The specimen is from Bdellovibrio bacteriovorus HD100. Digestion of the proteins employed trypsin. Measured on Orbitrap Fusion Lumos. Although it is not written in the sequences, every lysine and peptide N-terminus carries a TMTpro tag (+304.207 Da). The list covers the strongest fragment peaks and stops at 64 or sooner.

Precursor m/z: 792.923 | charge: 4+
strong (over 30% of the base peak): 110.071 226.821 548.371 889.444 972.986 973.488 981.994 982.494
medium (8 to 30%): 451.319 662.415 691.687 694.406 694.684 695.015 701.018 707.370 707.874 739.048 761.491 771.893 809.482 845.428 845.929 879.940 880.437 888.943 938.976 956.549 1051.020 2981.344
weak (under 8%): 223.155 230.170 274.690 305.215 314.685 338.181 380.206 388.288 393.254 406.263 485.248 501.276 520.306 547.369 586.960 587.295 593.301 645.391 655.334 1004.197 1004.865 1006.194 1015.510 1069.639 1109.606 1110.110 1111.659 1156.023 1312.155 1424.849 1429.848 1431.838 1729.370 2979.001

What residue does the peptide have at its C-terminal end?
That is lysine (K).

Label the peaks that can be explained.
110.071 (Imm-H), 274.690 (y2++), 305.215 (cleaved tag), 338.181 (internal-SHI), 406.263 (b1), 451.319 (y1), 485.248 (internal-SHIF), 501.276 (b6++), 520.306 (b2), 548.371 (y2), 645.391 (y3-NH3), 662.415 (y3), 707.370 (b10++), 707.874 (b10++ isotope), 771.893 (b11++), 809.482 (y4), 879.940 (b13-H2O++), 880.437 (b13-NH3++), 888.943 (b13++), 889.444 (b13++ isotope), 956.549 (y5), 972.986 (b15-H2O++), 973.488 (b15-NH3++), 981.994 (b15++), 982.494 (b15++ isotope), 1069.639 (y6)

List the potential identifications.
1) TNPNNRPSIDEFSVSHIFFNPK (confidence 99%)